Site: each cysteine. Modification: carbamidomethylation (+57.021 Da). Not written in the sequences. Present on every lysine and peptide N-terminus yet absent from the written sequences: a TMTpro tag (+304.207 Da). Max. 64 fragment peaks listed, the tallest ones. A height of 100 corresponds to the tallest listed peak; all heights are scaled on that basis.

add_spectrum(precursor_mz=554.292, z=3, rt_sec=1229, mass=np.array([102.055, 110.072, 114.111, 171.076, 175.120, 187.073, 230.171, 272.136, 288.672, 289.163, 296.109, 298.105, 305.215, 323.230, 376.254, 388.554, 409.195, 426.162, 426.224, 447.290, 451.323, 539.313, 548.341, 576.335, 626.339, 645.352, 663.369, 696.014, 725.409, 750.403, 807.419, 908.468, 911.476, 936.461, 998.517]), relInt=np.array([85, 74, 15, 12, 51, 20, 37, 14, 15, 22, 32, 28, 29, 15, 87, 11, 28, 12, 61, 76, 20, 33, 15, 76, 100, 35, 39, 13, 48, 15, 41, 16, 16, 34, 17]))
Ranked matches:
1. AAESSGEVSIHNR, probability 99%
Intensity explained: 83%
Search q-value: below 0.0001
Source protein: IQ motif and SEC7 domain-containing protein 3 (Iqsec3, Q3TES0)
Organism: Mus musculus
Neutral mass: 1659.854 Da
Labelled peaks:
102.055,imm. E
110.072,imm. H
175.120,y1
187.073,GE internal
272.136,y2-NH3
289.163,y2
305.215,whole tag
376.254,b1
409.195,y3-NH3
426.224,y3
447.290,b2
539.313,y4
548.341,a3
576.335,b3
626.339,y5
645.352,b4-H2O
663.369,b4
725.409,y6
750.403,b5
807.419,b6
908.468,a7
911.476,y8
936.461,b7
998.517,y9

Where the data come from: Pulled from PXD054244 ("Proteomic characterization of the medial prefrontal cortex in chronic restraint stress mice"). Sample species: Mus musculus. Conditions of this sample: material: medial prefrontal cortex. The proteins had been digested by trypsin. Instrument of acquisition: Orbitrap Fusion Lumos.